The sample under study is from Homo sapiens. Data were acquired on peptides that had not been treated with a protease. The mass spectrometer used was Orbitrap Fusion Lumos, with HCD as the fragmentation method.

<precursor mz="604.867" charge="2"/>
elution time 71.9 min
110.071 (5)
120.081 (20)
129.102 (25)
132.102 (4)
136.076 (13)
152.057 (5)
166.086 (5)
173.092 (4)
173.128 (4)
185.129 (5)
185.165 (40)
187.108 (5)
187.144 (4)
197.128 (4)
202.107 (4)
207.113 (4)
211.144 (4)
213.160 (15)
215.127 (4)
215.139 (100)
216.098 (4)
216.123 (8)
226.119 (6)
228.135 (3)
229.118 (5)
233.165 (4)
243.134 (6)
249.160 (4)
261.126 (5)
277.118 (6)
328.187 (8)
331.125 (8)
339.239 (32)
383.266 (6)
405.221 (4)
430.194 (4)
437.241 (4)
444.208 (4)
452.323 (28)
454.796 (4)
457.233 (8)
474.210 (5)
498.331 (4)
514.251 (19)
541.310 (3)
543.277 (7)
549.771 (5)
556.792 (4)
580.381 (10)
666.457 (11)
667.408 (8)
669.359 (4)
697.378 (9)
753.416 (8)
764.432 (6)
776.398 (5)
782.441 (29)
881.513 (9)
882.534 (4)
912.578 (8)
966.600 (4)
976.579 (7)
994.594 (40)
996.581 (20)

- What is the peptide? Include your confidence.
  VLDSGAPIKIPV (0.99)

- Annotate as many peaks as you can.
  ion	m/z
y2	215.139
y6	666.457
y10	996.581
b2	213.160
b3	328.187
b6	543.277
b8	753.416
b9	881.513
b10	994.594
y2-H2O	197.128
b10-H2O	976.579
a2	185.165
a10	966.600
PI internal	211.144
SGA internal	216.098
GAP internal	226.119
LD internal	229.118
DSGA internal	331.125
PIK internal	339.239
PIKI internal	452.323

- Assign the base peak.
  The peak at m/z 215.139 comes from y2, that is, the last 2 residues (PV), charge 1+.

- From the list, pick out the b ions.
  b2, b3, b6, b8, b9 and b10.

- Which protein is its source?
  ATP synthase F(1) complex subunit beta, mitochondrial (ATP5F1B, P06576), residues 125 to 136.